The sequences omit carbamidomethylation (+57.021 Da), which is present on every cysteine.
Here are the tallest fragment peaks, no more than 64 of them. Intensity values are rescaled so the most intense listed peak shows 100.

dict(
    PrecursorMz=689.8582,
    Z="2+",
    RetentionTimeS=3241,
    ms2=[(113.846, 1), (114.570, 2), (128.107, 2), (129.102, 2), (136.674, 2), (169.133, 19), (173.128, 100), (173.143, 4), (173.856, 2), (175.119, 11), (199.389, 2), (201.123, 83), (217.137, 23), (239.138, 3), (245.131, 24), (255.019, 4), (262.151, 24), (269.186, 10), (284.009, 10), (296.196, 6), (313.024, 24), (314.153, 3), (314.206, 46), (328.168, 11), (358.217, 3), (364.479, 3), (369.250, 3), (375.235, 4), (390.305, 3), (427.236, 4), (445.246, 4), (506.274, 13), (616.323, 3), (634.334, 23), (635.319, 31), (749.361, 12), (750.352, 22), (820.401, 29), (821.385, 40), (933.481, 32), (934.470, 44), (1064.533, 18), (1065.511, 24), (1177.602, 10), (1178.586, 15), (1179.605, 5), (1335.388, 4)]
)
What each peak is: y1+ +R (175.12), y2+ +S (262.15), y3+ +I (375.24), y4+ +M (506.27), y5+ +Q(+0.98) (635.32), y6+ +D (750.35), y7+ +A (821.39), y8+ +L (934.47), y9+ +M (1065.51), y10+ +L (1178.59), b2+ +TV (201.12), b3+ +L (314.21), b4+ +M (445.25), b3-H2O+ (296.20), b4-H2O+ (427.24), a2+ (173.13), int LM-CO (217.14), int LM (245.13), int LML (358.22)
Possible sequences: {"TVLMLADQ(+0.98)MISR": "90%", "TVLMLADQMISR selected as M+1": "5%"}
Formula: C58H103N15O19S2; Precursor error: +1.6 ppm; Share of listed intensity explained: 68%; Cleavages seen: 10 of 11

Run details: The sample was prepared from Homo sapiens. The digesting enzyme was trypsin. How were the ions fragmented? By HCD.